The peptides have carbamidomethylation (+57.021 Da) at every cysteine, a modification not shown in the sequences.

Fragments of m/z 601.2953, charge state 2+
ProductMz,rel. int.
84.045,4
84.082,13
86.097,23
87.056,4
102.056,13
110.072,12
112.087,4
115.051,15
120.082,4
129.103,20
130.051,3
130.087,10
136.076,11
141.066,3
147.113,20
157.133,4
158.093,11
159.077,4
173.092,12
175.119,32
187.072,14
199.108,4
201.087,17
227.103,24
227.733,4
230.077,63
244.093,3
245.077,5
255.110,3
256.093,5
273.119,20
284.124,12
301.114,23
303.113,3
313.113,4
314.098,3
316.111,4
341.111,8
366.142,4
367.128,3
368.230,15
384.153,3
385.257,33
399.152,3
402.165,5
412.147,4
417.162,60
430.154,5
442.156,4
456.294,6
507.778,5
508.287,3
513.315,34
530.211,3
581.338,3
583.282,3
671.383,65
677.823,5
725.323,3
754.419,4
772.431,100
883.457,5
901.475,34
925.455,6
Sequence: GGDAETASGAPLR
Chance of being right: 99%
Modified residues: none; Theoretical neutral mass: 1200.5735 Da; Precursor error: +2.1 ppm; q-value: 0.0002; Source protein: Cytochrome c (MXAN_1569, Q1DC02); Position in protein: 23-35; Neutral mass: 1200.576 Da; Order not shown by the fragments: A7-S8, P11-L12
Matched peaks:
y1: 175.12
y3: 385.26
y4: 456.29
y5: 513.32
y7: 671.38
y8: 772.43
y9: 901.48
b2: 115.05
b3: 230.08
b4: 301.11
b5: 430.15
y1-NH3: 158.09
y3-NH3: 368.23
y8-H2O: 754.42
y9-H2O: 883.46
b5-H2O: 412.15
a2: 87.06
a4: 273.12
a5: 402.17
internal AS-H2O: 141.07
internal AS: 159.08
internal TA: 173.09
internal DA: 187.07
internal AE: 201.09
internal GDA: 244.09
internal DAET: 417.16
imm E-H2O: 84.05
imm L/I: 86.10
imm E: 102.06
imm R-NH3: 112.09

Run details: The sample material stems from Myxococcus xanthus DK 1622. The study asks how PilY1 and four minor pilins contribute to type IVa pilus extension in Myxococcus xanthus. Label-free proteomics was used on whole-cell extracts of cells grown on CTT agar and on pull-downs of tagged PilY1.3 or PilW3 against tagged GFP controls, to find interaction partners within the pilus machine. Recorded for this sample: strain: DK1622 derivative. For digestion, trypsin was used. Which instrument? Q Exactive.